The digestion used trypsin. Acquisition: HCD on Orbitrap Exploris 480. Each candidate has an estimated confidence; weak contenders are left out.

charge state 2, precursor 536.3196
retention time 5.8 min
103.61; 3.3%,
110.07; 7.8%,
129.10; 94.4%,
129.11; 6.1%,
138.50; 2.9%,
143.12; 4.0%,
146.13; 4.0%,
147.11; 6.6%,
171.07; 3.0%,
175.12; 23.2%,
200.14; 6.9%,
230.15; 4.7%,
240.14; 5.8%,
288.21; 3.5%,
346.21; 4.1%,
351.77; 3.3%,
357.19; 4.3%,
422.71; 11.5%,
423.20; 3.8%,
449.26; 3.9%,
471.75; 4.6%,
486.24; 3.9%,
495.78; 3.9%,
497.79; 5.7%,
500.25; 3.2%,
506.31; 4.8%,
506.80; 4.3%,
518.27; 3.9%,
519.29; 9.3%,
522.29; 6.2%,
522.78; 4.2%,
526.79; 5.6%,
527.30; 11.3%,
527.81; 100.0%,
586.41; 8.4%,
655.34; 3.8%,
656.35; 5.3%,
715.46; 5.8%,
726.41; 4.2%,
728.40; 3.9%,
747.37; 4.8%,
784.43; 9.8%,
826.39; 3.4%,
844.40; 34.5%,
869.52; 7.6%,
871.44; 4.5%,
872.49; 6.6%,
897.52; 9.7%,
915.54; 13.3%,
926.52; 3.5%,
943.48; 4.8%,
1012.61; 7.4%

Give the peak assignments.
175.12 (y(1) +R); 288.21 (y(2) +L); 586.41 (y(5) +VAK); 715.46 (y(6) +E); 915.54 (y(8) +AE); 357.19 (b(3) +RAE); 486.24 (b(4) +E); 656.35 (b(6) +VA); 784.43 (b(7) +K); 897.52 (b(8) +L); 449.26 (b(8)(2+)); 129.11 (a(1)); 869.52 (a(8)); 527.81 (precursor-NH3(2+)); 200.14 (AK internal)

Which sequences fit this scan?
1. RAEEVAKLR (prob. 0.99)

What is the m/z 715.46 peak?
m/z 715.46 is assigned as y(6), that is, the last 6 residues (EVAKLR), charge 1+.

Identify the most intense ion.
That peak, m/z 527.81, is precursor-NH3(2+): the whole peptide after loss of ammonia.